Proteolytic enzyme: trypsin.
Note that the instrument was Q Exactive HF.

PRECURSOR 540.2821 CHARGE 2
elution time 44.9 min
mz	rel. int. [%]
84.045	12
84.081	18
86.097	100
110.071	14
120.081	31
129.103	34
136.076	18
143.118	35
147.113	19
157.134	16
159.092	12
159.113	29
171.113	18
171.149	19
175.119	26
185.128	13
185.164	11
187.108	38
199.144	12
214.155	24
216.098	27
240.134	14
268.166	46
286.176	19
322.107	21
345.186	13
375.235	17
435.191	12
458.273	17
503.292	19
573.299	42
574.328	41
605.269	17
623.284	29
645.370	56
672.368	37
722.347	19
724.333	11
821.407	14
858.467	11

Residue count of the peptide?
Residues: 10.

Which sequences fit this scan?
AVC[Trioxidation]LAAQSIR (probable)

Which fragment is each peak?
  84.045 Imm-Q-NH3
  86.097 Imm-L/I
  143.118 a2
  171.113 b2
  175.119 y1
  322.107 b3
  375.235 y3
  435.191 b4
  503.292 y4
  574.328 y5
  645.370 y6

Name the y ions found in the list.
y1, y3, y4, y5 and y6.

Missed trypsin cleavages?
Missed cleavages: none.

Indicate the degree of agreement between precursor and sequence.
Theory gives m/z 540.2793; the error is then +5.1 ppm.

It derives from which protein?
Acetyl-CoA acetyltransferase 2 (ACAT2, Q17QI3), residues 98 to 107.